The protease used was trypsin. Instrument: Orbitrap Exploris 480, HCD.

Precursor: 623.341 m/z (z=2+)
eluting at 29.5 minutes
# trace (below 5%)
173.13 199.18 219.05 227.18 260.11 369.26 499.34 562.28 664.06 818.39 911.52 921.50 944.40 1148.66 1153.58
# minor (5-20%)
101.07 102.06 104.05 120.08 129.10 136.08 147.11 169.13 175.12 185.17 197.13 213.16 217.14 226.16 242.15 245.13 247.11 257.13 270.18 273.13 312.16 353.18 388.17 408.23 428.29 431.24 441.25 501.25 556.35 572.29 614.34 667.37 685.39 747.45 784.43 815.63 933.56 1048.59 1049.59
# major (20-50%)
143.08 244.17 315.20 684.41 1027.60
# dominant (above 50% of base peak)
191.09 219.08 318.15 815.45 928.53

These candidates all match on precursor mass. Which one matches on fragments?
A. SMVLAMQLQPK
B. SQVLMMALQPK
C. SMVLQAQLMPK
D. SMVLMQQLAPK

Chosen: D (SMVLMQQLAPK).

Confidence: 0.99
Explained peaks:
b2 219.08
y7 815.45
y8 928.53
a2 191.09
b3 318.15
y2 244.17
y3 315.20
y9 1027.60
y6 684.41
y1-18 129.10
int(VL-28) 185.17
y5 556.35
b4 431.24
int(LMQQ) 501.25
y1 147.11
parent-18^2 614.34
y4 428.29
int(MQQ) 388.17
y2-18 226.16
immonium Q 101.07
int(VL) 213.16
int(QQ) 257.13
int(LM-28) 217.14
int(QL) 242.15
int(LM) 245.13
immonium M 104.05
y7^2 408.23
int(QQLA) 441.25
b5 562.28
int(MQ) 260.11
b7 818.39